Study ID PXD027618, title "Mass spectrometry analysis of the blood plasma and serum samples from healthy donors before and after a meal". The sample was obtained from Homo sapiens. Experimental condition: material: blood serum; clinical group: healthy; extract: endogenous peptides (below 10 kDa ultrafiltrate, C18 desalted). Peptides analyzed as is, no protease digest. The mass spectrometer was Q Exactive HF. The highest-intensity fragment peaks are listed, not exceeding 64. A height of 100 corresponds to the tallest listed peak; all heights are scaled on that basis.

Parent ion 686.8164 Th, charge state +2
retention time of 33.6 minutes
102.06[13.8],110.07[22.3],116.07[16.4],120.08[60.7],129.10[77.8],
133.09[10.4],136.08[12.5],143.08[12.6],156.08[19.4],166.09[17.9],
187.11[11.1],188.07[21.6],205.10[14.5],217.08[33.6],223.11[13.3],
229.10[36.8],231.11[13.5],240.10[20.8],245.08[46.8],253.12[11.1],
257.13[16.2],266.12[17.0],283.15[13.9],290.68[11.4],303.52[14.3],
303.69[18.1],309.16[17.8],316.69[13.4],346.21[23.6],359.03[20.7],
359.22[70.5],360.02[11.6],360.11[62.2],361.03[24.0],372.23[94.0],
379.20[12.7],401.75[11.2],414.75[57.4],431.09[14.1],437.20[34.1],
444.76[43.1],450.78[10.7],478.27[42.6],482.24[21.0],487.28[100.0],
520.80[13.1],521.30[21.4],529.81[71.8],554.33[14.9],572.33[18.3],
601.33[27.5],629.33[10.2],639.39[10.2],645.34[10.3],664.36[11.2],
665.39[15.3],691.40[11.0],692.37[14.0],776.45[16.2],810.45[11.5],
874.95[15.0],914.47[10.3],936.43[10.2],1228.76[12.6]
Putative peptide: DEDVSYKVPSSF [99%]
Modified residues: none | Share of listed intensity explained: 20% | Bond coverage: 7 of 11 | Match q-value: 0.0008 | Protein's organism: Homo sapiens
Peaks accounted for: 102.06 E immonium, 120.08 F immonium, 136.08 Y immonium, 166.09 y_1, 217.08 a_2, 245.08 b_2, 253.12 y_2, 360.11 b_3, 437.20 y_4, 664.36 y_6, 914.47 y_8, 936.43 b_8